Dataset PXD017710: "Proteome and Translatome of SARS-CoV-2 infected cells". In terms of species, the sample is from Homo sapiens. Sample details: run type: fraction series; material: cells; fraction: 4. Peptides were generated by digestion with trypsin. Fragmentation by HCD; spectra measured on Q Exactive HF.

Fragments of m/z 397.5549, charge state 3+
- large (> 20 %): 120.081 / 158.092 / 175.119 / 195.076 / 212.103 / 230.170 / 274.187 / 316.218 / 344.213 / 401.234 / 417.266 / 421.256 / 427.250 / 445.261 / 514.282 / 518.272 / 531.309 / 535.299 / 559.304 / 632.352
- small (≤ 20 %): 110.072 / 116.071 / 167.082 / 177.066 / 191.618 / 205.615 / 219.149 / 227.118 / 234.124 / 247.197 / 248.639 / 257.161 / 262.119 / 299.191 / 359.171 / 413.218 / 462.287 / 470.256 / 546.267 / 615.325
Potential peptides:
  (tmt)-NTNPNFVR (confidence 99%)
Modified residues: a TMT 6/10/11-plex tag on the N-terminus; Formula: C49[13C]4H84N15[15N]O15; Precursor mass error: +1.9 ppm; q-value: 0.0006; Neutral mass: 1189.643 Da; Order taken from the database: none
Identified fragments: 120.081 immonium F; 158.092 y1-17; 175.119 y1; 212.103 int NP; 230.170 cleaved tag; 234.124 int NF-28; 257.161 y2-17; 262.119 int NF; 274.187 y2; 316.218 a1; 344.213 b1; 359.171 int PNF; 417.266 a2; 421.256 y3; 427.250 b2-18; 445.261 b2; 518.272 y4-17; 531.309 a3; 535.299 y4; 559.304 b3; 615.325 y5-17; 632.352 y5